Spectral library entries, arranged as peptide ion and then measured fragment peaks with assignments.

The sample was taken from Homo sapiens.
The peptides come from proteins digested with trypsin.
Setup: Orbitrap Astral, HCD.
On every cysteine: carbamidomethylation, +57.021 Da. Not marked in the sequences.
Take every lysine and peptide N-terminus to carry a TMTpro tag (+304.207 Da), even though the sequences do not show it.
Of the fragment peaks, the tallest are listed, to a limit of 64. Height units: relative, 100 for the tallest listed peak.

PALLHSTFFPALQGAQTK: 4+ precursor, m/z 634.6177
110.071 Th / 13 = H immonium
140.070 Th / 6
141.102 Th / 18 = int(PA-CO)
169.097 Th / 47 = int(PA)
185.092 Th / 7
186.087 Th / 8 = int(QG)
200.103 Th / 7 = int(AQ)
212.102 Th / 6
213.086 Th / 8
226.163 Th / 8 = y1++
230.169 Th / 7
232.176 Th / 6
257.123 Th / 8 = int(QGA)
276.687 Th / 5 = y2++
282.143 Th / 6
282.181 Th / 42 = int(PAL)
305.213 Th / 14 = intact tag
323.225 Th / 44
331.710 Th / 21 = y3-H2O++
340.250 Th / 73
367.268 Th / 7
388.288 Th / 9
395.264 Th / 9
430.920 Th / 22
440.252 Th / 26
451.259 Th / 7
451.319 Th / 93 = y1
463.262 Th / 9
472.606 Th / 7
472.938 Th / 8
496.282 Th / 14
532.323 Th / 11
534.358 Th / 9 = y2-H2O
546.794 Th / 10
551.365 Th / 7
552.366 Th / 100 = y2
572.348 Th / 7
586.342 Th / 16 = b8++
603.332 Th / 9
619.354 Th / 8
623.359 Th / 9
630.368 Th / 7
645.392 Th / 8
645.877 Th / 26
659.875 Th / 83 = b9++
662.411 Th / 21 = y3-H2O
663.399 Th / 27 = y3-NH3
680.424 Th / 35 = y3
695.878 Th / 6
708.400 Th / 18 = b10++
716.063 Th / 18
729.921 Th / 20
743.920 Th / 97 = b11++
786.468 Th / 13
787.428 Th / 14
791.452 Th / 7 = y5-NH3
800.461 Th / 36 = b12++
808.488 Th / 12 = y5
864.493 Th / 11 = b13++
893.004 Th / 9 = b14++
893.502 Th / 11 = b14++ isotope
924.492 Th / 10
1092.584 Th / 6
1318.750 Th / 9 = b9
Estimated probability: 99%

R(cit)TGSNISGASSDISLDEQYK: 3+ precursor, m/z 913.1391
201.122 Th / 23 = int(IS)
229.117 Th / 12 = int(DI)
245.076 Th / 26 = int(DE)
272.086 Th / 17 = int(SSD-H2O)
280.129 Th / 11
290.097 Th / 21 = int(SSD)
303.129 Th / 13 = int(SGAS)
305.213 Th / 32 = intact tag
316.149 Th / 21 = int(SDI)
343.126 Th / 14
361.136 Th / 12 = int(ASSD)
376.715 Th / 18
381.725 Th / 11
393.705 Th / 16
402.219 Th / 28 = b5-H2O++
432.269 Th / 19
437.748 Th / 14
445.258 Th / 13
446.262 Th / 20
450.320 Th / 12
451.319 Th / 89 = y1
453.770 Th / 15
458.757 Th / 13 = b6-H2O++
459.255 Th / 42 = b6-NH3++
467.766 Th / 60 = b6++
487.180 Th / 19
489.778 Th / 20
502.766 Th / 18 = b7-NH3++
508.273 Th / 13
511.285 Th / 11 = b7++
522.272 Th / 18
530.791 Th / 53 = b8-H2O++
539.790 Th / 32 = b8++
563.344 Th / 13 = b2
566.309 Th / 14 = b9-H2O++
600.267 Th / 18
614.379 Th / 100 = y2
620.365 Th / 12 = b3
672.825 Th / 15
707.876 Th / 13 = y9++
725.413 Th / 22 = y3-NH3
742.444 Th / 29 = y3
784.842 Th / 13
801.060 Th / 14
801.902 Th / 25
804.413 Th / 16 = b5-NH3
821.439 Th / 42 = b5
836.453 Th / 17
871.484 Th / 37 = y4
904.481 Th / 11
906.525 Th / 16 = a6
908.130 Th / 21
934.531 Th / 19 = b6
946.326 Th / 14
978.548 Th / 19
986.514 Th / 38 = y5
1021.559 Th / 24 = b7
1078.574 Th / 26 = b8
1099.586 Th / 47 = y6
1149.624 Th / 22 = b9
1185.635 Th / 13
1186.627 Th / 23 = y7
1438.721 Th / 16 = b12
1551.774 Th / 12 = b13
Estimated probability: 90%

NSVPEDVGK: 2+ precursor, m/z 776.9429
110.071 Th / 33
116.055 Th / 14
147.112 Th / 14
172.128 Th / 14
185.093 Th / 14
254.154 Th / 18
263.124 Th / 16
324.119 Th / 18
351.209 Th / 20
364.546 Th / 39
380.153 Th / 18
388.289 Th / 15
401.703 Th / 30
404.286 Th / 20
432.230 Th / 14
449.266 Th / 15
451.322 Th / 42 = y1
464.246 Th / 15
483.192 Th / 14
488.273 Th / 26 = b2-H2O
505.311 Th / 29
506.288 Th / 77 = b2
508.341 Th / 31 = y2
516.253 Th / 14
517.283 Th / 18
518.699 Th / 25
534.309 Th / 14
577.360 Th / 43 = a3
605.357 Th / 100 = b3
607.412 Th / 56 = y3
610.342 Th / 24
628.816 Th / 24
668.349 Th / 14
675.449 Th / 25
686.310 Th / 15
689.386 Th / 35
716.355 Th / 32
717.558 Th / 95
719.367 Th / 24
734.895 Th / 31
748.404 Th / 33
767.894 Th / 43
791.407 Th / 16
792.411 Th / 33
792.509 Th / 27
794.417 Th / 19
801.370 Th / 18
811.014 Th / 50
852.388 Th / 16
901.395 Th / 14
917.201 Th / 24
929.391 Th / 24
944.469 Th / 16
946.475 Th / 55 = b6
948.524 Th / 37 = y6
1005.569 Th / 14
1043.474 Th / 15
1046.566 Th / 14
1077.592 Th / 14
1094.547 Th / 14
1236.719 Th / 16
1391.762 Th / 44
1396.655 Th / 14
1853.046 Th / 15
Estimated probability: 98%